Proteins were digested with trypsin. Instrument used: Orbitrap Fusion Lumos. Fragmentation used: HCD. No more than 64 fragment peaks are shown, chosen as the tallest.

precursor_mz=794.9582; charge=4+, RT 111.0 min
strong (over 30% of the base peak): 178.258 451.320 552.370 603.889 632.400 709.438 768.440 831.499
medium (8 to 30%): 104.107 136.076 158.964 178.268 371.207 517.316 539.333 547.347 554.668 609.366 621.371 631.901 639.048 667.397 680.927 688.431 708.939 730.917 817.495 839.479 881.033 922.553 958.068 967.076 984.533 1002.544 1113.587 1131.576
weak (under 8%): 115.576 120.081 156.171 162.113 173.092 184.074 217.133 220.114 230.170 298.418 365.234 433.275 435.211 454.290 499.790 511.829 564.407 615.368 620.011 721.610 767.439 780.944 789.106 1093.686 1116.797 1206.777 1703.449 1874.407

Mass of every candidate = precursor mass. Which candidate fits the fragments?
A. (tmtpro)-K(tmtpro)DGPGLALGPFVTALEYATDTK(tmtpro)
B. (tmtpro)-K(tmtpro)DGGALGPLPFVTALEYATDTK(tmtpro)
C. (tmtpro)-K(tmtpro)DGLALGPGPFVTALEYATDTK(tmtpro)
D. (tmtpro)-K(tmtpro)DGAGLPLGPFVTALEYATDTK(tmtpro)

Choice C ((tmtpro)-K(tmtpro)DGLALGPGPFVTALEYATDTK(tmtpro)).

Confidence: 99%
Peak labels: 451.32: y1; 552.37: y2; 667.40: y3; 768.44: y4; 839.48: y5; 1002.54: y6; 1131.58: y7; 511.83: b4++; 1093.69: b5; 547.35: b5++; 1206.78: b6; 603.89: b6++; 632.40: b7++; 680.93: b8++; 709.44: b9++; 831.50: b11++; 881.03: b12++; 967.08: b14++; 984.53: y6-H2O; 922.55: b13-H2O++; 958.07: b14-H2O++; 173.09: int TA; 120.08: immonium F; 136.08: immonium Y